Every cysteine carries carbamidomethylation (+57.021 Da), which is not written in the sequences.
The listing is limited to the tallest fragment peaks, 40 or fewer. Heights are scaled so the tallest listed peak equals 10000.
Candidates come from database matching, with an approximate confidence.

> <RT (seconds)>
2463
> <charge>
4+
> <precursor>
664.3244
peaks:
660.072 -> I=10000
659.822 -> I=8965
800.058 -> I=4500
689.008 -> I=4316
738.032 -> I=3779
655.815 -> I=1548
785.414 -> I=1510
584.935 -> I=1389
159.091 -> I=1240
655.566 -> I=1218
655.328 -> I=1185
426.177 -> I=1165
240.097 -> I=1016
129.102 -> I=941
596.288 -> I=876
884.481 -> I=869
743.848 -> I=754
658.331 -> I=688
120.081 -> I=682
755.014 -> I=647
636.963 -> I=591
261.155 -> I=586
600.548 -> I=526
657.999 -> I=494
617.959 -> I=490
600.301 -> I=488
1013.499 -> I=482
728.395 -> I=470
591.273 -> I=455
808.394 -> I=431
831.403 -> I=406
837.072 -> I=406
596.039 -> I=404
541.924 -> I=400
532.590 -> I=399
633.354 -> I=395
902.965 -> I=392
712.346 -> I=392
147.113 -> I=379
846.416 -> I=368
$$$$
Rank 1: QQWFAMLRAEQDHEVGPQEINK
Confidence: highly likely, 90%
Alternative assignments: none close
PTMs: none
Error: -0.8 ppm
Intensity explained: 73%
Stretches of unproven order: A5-E14, P17-I20
Fragment ions: 660.072 p-NH3++++, 659.822 p-H2O++++, 800.058 y20+++, 689.008 y18+++, 738.032 y19+++, 785.414 y7, 159.091 Imm-W, 426.177 b3-NH3, 240.097 b2-NH3, 129.102 y1-H2O, 884.481 y8, 743.848 b12-H2O++, 120.081 Imm-F, 261.155 y2, 728.395 y6, 147.113 y1

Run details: Note that fragmentation was by HCD. The sample consists of synthetic peptides.